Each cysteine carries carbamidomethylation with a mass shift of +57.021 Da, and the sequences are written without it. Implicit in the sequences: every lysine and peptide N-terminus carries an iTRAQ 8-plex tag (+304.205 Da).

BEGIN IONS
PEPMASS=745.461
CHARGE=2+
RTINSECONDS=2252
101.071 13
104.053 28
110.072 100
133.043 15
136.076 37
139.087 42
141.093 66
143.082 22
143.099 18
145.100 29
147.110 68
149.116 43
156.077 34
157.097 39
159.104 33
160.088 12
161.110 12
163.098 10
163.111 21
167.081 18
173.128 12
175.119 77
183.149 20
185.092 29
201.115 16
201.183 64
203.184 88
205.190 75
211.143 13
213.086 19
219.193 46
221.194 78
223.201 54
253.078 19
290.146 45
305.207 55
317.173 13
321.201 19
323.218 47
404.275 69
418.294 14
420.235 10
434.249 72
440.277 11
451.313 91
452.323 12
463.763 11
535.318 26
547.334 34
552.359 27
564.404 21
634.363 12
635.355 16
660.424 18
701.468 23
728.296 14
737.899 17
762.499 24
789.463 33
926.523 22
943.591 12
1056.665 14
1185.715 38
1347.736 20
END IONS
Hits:
1. EILEHLK (confidence 0.75)
2. EILEHIK (confidence 0.25)
Peak identities for the first candidate: 110.072 -> imm(H), 451.313 -> y_1, 434.249 -> b_1, 547.334 -> b_2, 789.463 -> b_4, 701.468 -> y_3, 926.523 -> b_5, 564.404 -> y_2, 660.424 -> b_3, 1056.665 -> y_6, 943.591 -> y_5, 463.763 -> b_5++

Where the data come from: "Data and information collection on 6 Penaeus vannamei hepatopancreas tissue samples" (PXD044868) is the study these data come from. Material from Penaeus vannamei was analysed. Recorded for this sample: material: hepatopancreas; treatment: white spot syndrome virus infection; time: 12 h post infection. Protein cleavage by trypsin. Instrument: Q Exactive HF.